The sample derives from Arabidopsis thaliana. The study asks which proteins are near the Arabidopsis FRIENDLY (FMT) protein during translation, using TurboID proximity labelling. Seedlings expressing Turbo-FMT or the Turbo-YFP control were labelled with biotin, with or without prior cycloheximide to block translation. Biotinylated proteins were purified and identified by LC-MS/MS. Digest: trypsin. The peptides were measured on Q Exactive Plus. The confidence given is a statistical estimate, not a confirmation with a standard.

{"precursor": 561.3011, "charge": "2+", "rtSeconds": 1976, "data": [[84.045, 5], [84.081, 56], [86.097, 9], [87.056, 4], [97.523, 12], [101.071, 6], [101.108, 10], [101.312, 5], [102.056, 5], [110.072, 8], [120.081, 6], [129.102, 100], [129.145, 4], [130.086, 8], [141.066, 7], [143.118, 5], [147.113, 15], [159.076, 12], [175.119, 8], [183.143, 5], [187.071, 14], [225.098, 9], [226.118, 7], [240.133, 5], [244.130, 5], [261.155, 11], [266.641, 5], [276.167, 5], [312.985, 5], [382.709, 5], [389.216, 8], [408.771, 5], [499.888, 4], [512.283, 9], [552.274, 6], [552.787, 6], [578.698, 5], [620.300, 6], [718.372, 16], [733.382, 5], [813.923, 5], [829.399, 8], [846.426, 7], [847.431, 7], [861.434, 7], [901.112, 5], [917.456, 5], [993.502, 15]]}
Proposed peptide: KFQSEIQNK
Chance of being right: 99%
Formula: C49H80N14O16; Precursor mass error: -0.0 ppm; Intensity explained: 67%; Neutral mass: 1120.588 Da
Peaks accounted for: Imm-E-H2O at 84.05, Imm-K-NH3 at 84.08, Imm-L/I at 86.10, Imm-N at 87.06, Imm-Q at 101.07, a(1) at 101.11, Imm-E at 102.06, Imm-F at 120.08, y(1)-H2O at 129.10, y(1)-NH3 at 130.09, y(1) at 147.11, y(2)-NH3 at 244.13, y(2) at 261.16, b(2) at 276.17, y(3) at 389.22, parent-NH3 2+ at 552.79, b(5) at 620.30, y(6) at 718.37, b(6) at 733.38, y(7)-NH3 at 829.40, y(7) at 846.43, y(7) isotope at 847.43, b(7) at 861.43, y(8) at 993.50